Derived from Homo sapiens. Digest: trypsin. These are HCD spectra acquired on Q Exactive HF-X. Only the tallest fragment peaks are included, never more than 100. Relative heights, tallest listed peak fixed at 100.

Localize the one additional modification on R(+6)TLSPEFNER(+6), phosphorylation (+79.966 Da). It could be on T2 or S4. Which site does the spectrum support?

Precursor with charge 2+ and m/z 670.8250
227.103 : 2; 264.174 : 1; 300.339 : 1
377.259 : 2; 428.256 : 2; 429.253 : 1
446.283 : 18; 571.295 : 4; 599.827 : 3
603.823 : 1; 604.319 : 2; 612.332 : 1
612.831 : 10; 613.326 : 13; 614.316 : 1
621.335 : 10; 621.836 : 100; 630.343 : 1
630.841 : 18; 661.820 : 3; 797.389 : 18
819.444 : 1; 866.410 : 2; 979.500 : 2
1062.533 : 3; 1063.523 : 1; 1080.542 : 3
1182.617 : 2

The assignment to S4 agrees with b2 at 264.174 and b3 at 377.259, while the assignment to T2 does not. The modification sits at S4, so the peptide is R(+6)TLS(ph)PEFNER(+6).

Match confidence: secure, 99%
Identified fragments:
int. PE 227.10
b2 264.17
b3 377.26
b4-H3PO4 446.28
y4 571.30
precursor-H3PO4++ 621.84
precursor-H2O++ 661.82
y6 797.39
b7-H3PO4 819.44
y7-H3PO4 866.41
y8-H3PO4 979.50
b9-H3PO4 1062.53
y9-H3PO4 1080.54